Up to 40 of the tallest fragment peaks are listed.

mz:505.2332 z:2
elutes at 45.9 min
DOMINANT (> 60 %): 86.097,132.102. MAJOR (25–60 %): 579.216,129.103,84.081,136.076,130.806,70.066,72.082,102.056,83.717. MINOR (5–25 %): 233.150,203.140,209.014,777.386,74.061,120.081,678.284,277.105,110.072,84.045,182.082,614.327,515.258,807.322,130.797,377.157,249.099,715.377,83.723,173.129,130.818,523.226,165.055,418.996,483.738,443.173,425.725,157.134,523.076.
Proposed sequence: (pyro)-QHQSDVEAL, probability 0.99
Modifications: cyclisation to pyroglutamate on the N-terminus
Molecular formula: C42H64N12O17
Matched intensity: 43%
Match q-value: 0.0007
From protein: TRIO and F-actin-binding protein (TRIOBP, Q9H2D6)
Species: Homo sapiens
Peak annotations: y1 +L 132.10, y2 +A 203.14, b2 +(pyro)-QH 249.10, b3 +Q 377.16, b5 +SD 579.22, b6 +V 678.28, b7 +E 807.32, a1 84.05, immonium V 72.08, immonium L/I 86.10, immonium E 102.06, immonium H 110.07

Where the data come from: The sample analysed here came from Homo sapiens. The sample: material: leukemic blasts; clinical group: acute myeloid leukemia; extract: MHC class I peptides. These peptides were analyzed without prior protease digestion. Note that the instrument was Q Exactive HF.